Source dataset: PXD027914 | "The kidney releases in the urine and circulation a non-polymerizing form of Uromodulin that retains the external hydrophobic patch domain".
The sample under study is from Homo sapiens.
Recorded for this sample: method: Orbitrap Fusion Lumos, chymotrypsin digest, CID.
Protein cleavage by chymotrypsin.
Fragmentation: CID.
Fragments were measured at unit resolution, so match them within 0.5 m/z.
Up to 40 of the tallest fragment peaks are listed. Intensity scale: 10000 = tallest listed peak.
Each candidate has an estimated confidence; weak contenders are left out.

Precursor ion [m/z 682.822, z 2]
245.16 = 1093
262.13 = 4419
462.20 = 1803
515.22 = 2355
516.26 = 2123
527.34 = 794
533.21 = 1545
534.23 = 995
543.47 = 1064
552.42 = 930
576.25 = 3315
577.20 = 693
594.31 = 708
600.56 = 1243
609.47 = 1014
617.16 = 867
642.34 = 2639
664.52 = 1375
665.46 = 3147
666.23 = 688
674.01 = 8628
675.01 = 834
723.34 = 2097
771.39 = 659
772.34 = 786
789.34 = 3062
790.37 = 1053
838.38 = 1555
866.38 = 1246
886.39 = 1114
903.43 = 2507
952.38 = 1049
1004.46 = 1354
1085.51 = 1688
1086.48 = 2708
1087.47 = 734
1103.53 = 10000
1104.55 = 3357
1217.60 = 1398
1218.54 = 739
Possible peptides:
1) LADINDFNTVNE 99%
Molecular formula: C58H89N15O23
Share of listed intensity explained: 75%
Protein match: 2-iminobutanoate/2-iminopropanoate deaminase (RIDA, P52758)
Termini: one end was not made by the enzyme
Order taken from the database: L1-I4
Labelled peaks:
245.16  y2-NH3+
262.13  y2+
462.20  y4+
527.34  b5+
576.25  y5+
577.20  y5+ iso1
642.34  b6+
674.01  precursor-H2O++
723.34  y6+
771.39  b7-H2O+
772.34  b7-NH3+
789.34  b7+
790.37  b7+ iso1
838.38  y7+
886.39  b8-NH3+
903.43  b8+
952.38  y8+
1004.46  b9+
1085.51  b10-H2O+
1086.48  b10-NH3+
1087.47  b10-NH3+ iso1
1103.53  b10+
1104.55  b10+ iso1
1217.60  b11+
1218.54  b11+ iso1